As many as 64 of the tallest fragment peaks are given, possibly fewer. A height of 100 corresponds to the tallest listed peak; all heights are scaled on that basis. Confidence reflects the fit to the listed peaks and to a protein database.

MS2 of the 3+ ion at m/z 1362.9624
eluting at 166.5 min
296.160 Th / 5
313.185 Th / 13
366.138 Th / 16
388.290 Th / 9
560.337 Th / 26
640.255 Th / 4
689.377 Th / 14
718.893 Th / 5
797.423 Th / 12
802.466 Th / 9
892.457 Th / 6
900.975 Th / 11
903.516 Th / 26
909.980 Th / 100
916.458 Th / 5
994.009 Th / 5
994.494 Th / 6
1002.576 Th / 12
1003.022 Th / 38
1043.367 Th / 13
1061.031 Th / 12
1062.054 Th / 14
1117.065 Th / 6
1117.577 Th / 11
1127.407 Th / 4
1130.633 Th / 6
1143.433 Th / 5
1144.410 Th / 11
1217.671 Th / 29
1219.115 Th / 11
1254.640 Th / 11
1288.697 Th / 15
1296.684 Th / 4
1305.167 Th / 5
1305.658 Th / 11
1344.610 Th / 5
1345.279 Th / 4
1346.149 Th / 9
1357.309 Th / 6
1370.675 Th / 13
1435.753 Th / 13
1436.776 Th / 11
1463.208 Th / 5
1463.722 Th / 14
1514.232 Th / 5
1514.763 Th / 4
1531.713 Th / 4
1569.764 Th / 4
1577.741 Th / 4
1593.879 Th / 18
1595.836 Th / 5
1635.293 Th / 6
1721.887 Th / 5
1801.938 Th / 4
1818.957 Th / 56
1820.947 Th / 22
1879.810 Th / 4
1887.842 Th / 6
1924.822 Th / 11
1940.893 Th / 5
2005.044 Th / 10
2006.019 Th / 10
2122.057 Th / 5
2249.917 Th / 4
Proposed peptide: QAIDDDC[+57.0215]NQTGQ[+0.9840]MTAGFLDWPQGTFASQVTLEGDKLK (near certain)
Explained intensity: 72% | Cleavages seen: 23 of 36 | Protein match: Electron transfer flavoprotein subunit beta (ETFB, P38117)
Peak labels: 388.290 y3, 560.337 y5, 689.377 y6, 802.466 y7, 903.516 y8, 1002.576 y9, 1130.633 y10, 1217.671 y11, 1288.697 y12, 1435.753 y13, 797.423 y15 2+, 1721.887 y16, 1818.957 y17, 909.980 y17 2+, 2005.044 y18, 1003.022 y18 2+, 1117.065 y20 2+, 1219.115 y22 2+, 1254.640 y23 2+, 1305.167 y24 2+, 1370.675 y25 2+, 1463.722 y27 2+, 1514.232 y28 2+, 1635.293 y30 2+, 1887.842 y34 2+, 313.185 b3, 1801.938 y17-NH3, 900.975 y17-H2O 2+, 994.009 y18-H2O 2+, 994.494 y18-NH3 2+, 1569.764 y29-NH3 2+, 296.160 b3-NH3, 640.255 b6-H2O, 1043.367 b9-NH3, 1143.433 b10-H2O, 1144.410 b10-NH3, 1305.658 y24 2+ isotope

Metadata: Species: Homo sapiens. Conditions of this sample: material: colon mucosal biopsy (sigmoid colon); clinical group: healthy; treatment: RNAlater; time: 0 min before stabilization; method: label-free nanoLC-MS/MS, Q Exactive Plus, positive HCD. Cleavage enzyme: trypsin. Ions fragmented via HCD.